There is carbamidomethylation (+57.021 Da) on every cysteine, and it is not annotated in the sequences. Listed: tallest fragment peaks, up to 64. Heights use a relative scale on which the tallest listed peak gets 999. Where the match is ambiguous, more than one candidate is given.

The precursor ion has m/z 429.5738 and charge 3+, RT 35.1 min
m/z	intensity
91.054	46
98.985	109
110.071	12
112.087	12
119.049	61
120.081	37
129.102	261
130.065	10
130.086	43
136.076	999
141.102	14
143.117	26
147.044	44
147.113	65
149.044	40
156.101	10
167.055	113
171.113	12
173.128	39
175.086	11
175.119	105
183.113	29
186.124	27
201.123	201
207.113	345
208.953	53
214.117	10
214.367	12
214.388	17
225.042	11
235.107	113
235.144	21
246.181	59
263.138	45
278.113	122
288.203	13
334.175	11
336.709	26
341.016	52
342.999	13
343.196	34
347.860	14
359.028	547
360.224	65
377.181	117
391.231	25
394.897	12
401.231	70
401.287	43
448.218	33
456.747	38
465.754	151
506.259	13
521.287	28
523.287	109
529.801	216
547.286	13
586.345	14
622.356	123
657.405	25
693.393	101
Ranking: {"DLKEERDLIR": "high"}
Chemical formula: C54H95N17O19; Calculated monoisotopic mass: 1285.6990 Da; Mass error: +0.4 ppm; Backbone bonds with an ion: 8 of 9; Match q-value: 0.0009; From protein: Fibrinogen C-terminal domain-containing protein (DPMN_145830, A0A9D4IXW7); Organism: Dreissena polymorpha; Order not shown by the fragments: R6-D7
What each peak is:
112.087: R-NH3 immonium
175.119: y1
201.123: a2
288.203: y2
336.709: y5++
391.231: y9+++
401.231: y6++
401.287: y3
456.747: y7-H2O++
465.754: y7++
521.287: y8-NH3++
529.801: y8++
586.345: y9++
Probably mixed in: YAVYNVK, charge 2, m/z 428.73; its peaks: y1 147.113, b2 235.107, y2 246.181, b3 334.175, y3 360.224, y4 523.287, y5 622.356, y6 693.393

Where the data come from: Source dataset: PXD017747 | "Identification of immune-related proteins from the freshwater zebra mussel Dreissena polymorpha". The sample analysed here came from Dreissena polymorpha. For digestion, trypsin was used. Analysis was carried out on Q Exactive HF.